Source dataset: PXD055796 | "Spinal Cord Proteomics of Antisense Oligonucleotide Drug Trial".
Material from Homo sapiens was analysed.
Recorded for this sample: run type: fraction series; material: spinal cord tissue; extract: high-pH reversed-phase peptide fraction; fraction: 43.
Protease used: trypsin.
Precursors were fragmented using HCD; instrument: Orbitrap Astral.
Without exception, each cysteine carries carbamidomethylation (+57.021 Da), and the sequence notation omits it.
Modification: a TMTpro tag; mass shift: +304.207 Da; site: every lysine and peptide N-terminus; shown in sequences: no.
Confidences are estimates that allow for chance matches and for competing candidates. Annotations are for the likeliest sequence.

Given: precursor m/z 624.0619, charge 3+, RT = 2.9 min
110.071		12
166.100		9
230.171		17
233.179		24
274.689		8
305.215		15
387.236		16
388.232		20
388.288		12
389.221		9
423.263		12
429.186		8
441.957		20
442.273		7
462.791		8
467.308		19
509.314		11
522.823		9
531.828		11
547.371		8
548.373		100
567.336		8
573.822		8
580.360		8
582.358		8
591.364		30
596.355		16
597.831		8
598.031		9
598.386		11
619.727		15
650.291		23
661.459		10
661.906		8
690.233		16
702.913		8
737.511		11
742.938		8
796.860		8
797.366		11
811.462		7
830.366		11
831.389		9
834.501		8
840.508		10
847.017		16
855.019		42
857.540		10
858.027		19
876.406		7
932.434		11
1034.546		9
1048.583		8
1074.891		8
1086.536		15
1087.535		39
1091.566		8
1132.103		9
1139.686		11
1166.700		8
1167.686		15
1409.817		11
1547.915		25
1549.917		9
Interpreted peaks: 548.37 y2 +PK, 274.69 y2^2+, 661.46 y3 +L, 567.34 y7^2+, 737.51 b1 +K, 531.83 b4^2+ +SHT, 661.91 b6^2+ +FL, 522.82 b4-H2O^2+, 596.36 b5-H2O^2+, 110.07 immonium H, 305.22 tag ion
First choice: KSHTFLPK
Conf.: 0.90
Formula: C69[13C]21H147N15[15N]6O20
Calculated monoisotopic mass: 1869.1658 Da
Precursor mass error: -1.0 ppm
Explained intensity: 23%
Cleavages seen: 4 of 7
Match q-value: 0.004
Source protein: 2',3'-cyclic-nucleotide 3'-phosphodiesterase (CNP, P09543)
Species: Homo sapiens
Neutral mass: 1869.164 Da
Stretches of unproven order: S2-T4, P7-K8